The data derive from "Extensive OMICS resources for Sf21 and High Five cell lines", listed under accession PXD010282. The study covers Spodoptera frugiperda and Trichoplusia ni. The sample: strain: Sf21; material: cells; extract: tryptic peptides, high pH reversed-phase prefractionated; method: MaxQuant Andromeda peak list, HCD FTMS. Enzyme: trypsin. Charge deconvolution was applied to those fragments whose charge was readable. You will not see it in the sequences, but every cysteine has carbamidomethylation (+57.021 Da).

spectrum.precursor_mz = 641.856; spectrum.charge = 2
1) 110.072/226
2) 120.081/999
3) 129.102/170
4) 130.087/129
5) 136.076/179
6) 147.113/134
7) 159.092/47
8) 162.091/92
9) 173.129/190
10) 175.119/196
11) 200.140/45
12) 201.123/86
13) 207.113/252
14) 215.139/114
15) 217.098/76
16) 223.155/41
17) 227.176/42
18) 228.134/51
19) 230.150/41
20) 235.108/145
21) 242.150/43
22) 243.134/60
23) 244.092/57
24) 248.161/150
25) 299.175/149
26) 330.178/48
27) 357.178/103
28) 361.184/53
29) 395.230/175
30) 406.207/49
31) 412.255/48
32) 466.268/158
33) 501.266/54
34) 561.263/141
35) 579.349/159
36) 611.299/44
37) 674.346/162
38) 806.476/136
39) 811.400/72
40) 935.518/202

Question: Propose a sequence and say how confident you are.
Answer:
1. FSIENLLAFTK, probability 99%

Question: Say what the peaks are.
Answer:
immonium F 120.081
y1-H2O 129.102
y1-NH3 130.087
y1 147.113
internal SI-CO 173.129
internal NL-CO 200.140
internal SI 201.123
a2 207.113
internal IE-CO 215.139
b2-H2O 217.098
internal LL 227.176
internal NL 228.134
y2-H2O 230.150
b2 235.108
internal IE 243.134
internal EN 244.092
y2 248.161
b3-H2O 330.178
internal IEN 357.178
y3 395.230
internal NLLA 412.255
y4 466.268
y5 579.349
y7 806.476
y8 935.518

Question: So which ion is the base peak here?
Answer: Ion: immonium F. m/z: 120.081. Corresponds to the immonium ion of phenylalanine.

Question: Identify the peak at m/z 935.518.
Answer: The annotation at m/z 935.518 is y8, which stands for the last 8 residues (ENLLAFTK), charge 1+.

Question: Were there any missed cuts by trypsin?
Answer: Count: 0.

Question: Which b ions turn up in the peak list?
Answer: b2.